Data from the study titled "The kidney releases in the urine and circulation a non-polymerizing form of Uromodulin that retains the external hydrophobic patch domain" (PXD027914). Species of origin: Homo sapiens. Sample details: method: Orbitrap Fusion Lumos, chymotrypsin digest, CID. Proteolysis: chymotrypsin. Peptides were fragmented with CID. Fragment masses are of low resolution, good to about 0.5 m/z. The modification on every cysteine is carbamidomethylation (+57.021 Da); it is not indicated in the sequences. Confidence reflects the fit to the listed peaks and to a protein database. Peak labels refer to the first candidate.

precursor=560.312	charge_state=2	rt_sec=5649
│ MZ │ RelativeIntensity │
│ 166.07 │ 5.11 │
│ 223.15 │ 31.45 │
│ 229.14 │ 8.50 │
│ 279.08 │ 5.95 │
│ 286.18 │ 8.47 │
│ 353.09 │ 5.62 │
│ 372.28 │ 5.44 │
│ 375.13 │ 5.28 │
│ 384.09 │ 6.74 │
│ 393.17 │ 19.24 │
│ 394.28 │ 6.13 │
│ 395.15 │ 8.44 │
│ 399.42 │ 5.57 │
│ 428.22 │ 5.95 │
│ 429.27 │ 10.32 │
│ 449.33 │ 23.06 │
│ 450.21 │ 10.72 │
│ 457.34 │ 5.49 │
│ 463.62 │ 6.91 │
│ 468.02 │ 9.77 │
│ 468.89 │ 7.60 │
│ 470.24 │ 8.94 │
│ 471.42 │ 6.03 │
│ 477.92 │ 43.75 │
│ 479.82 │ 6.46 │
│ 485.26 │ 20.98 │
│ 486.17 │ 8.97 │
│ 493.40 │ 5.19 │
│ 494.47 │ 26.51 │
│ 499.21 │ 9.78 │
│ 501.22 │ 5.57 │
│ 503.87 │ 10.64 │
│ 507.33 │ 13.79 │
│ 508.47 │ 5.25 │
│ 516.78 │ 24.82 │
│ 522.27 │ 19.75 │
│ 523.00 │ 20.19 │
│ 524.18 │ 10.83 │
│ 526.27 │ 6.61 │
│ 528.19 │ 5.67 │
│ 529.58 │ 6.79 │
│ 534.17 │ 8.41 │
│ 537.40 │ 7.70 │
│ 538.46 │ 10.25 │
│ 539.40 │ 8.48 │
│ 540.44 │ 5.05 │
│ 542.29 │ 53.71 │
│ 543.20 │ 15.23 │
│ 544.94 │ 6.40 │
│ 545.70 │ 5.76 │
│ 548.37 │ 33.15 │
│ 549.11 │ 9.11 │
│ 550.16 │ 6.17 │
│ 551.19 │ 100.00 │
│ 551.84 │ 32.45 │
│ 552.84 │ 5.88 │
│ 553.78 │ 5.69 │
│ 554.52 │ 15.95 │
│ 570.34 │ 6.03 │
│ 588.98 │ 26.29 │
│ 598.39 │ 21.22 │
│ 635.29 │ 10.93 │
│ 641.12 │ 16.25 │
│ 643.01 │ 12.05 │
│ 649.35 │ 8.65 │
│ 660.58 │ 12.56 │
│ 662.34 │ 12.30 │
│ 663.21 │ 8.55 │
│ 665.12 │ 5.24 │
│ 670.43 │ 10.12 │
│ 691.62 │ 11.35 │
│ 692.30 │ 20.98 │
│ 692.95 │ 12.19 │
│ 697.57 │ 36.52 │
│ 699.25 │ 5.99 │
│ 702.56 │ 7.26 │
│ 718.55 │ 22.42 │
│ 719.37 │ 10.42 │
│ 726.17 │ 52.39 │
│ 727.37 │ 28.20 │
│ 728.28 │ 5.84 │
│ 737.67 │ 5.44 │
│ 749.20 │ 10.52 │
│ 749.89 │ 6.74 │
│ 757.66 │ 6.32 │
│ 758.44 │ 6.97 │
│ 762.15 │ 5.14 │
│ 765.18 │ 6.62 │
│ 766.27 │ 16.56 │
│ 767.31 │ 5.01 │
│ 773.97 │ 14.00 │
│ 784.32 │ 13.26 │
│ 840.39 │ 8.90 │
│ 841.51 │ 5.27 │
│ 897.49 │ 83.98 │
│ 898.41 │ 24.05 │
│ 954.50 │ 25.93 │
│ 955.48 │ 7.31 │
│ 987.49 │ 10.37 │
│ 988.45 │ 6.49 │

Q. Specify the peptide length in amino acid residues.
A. 10 residues in total.

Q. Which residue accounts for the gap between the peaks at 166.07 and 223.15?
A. A gap of 57.08 fits glycine (G), residue mass 57.02.

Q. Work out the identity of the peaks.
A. y1 +F at 166.07, y2 +G at 223.15, y4 +GL at 393.17, y5 +E at 522.27, y6 +L at 635.29, b3 +RSQ at 372.28, b4 +I at 485.26, b5 +L at 598.39, b7 +EG at 784.32, b8 +L at 897.49, b9 +G at 954.50, b9++ at 477.92, y4-H2O at 375.13, a4 at 457.34, a5 at 570.34, precursor-H2O++ at 551.19, y4 isotope at 394.28, b4 isotope at 486.17, b8 isotope at 898.41, b9 isotope at 955.48

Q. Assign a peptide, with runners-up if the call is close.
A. RSQILEGLGF
Conf.: 99%

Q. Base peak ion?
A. m/z 551.19 represents precursor-H2O++, namely the whole peptide after loss of water.

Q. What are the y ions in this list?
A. y1, y2, y4, y5 and y6.

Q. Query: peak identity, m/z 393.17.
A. Ion: y4. m/z: 393.17. Corresponds to the last 4 residues (GLGF), charge 1+.